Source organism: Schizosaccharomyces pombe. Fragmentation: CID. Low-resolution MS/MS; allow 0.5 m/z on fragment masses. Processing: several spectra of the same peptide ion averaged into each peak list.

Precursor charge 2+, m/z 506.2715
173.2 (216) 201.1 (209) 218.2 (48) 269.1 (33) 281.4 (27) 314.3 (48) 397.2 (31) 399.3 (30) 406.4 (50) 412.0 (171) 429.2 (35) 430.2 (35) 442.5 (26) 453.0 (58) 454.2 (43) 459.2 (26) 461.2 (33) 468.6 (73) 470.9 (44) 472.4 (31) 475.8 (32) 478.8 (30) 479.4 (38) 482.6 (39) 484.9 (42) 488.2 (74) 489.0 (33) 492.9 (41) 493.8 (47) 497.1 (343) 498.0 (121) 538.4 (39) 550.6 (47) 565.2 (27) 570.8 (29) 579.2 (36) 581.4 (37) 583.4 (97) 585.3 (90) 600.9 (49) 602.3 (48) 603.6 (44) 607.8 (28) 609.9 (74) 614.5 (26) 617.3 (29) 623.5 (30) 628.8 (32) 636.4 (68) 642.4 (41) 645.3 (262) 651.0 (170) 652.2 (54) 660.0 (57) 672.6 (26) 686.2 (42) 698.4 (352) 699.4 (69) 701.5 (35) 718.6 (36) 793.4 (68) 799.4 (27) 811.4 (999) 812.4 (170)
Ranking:
  SLLDTAYTK 98%
Molecular formula: C45H74N10O16
Monoisotopic mass: 1010.5284 Da
Cleavages seen: 3 of 8
Source protein: Replication factor C subunit 2 (rfc2, Q09843)
Location: 256-264
Organism: Schizosaccharomyces pombe
Residues the ladder does not order: S1-L2, T5-K9
Interpreted peaks: a2 = 173.2; b2 = 201.1; b3 = 314.3; b4 = 429.2; prec-H2O^2 = 497.1; y5 = 583.4; y6 = 698.4; y6 isotope = 699.4; y7-H2O = 793.4; y7 = 811.4; y7 isotope = 812.4